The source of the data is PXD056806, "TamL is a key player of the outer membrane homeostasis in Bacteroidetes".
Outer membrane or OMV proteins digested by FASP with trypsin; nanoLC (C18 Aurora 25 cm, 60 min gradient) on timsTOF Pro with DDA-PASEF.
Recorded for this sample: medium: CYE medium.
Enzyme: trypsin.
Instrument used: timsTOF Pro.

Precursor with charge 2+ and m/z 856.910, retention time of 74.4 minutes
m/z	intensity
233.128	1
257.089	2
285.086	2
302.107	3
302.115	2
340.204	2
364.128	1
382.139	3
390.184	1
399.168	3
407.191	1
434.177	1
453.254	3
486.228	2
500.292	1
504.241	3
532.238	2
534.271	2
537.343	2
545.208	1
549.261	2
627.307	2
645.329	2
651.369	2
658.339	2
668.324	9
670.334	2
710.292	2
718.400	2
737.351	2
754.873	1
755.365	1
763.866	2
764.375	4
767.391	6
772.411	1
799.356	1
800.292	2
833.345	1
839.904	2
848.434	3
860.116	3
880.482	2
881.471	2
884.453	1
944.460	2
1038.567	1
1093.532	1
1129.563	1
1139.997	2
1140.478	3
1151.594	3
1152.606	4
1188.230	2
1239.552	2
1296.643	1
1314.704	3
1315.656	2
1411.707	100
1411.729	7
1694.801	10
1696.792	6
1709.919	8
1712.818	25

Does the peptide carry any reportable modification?
Yep: deamidation on N5.

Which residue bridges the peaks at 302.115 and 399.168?
Observed 97.053, residue mass 97.053, matched to proline (P).

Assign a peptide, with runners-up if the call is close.
WDPYN(+0.98)GVIVSEFTGK - high, 95%

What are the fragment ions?
b2 302.115, b3 399.168, internal PYN(+0.98)GV 532.238, y6 668.324, y14-H2O^2 754.873, y14-NH3^2 755.365, y14^2 763.866, y7 767.391, b7 833.345, y8 880.482, y11 1151.594, y11 13C 1152.606, y12-H2O 1296.643, y13 1411.707, precursor 1712.818

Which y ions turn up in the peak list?
y6, y7, y8, y11, y13 and y14.

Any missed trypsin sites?
None present.

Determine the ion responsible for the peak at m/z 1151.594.
m/z 1151.594 = y11; the last 11 residues (NGVIVSEFTGK), charge 1+.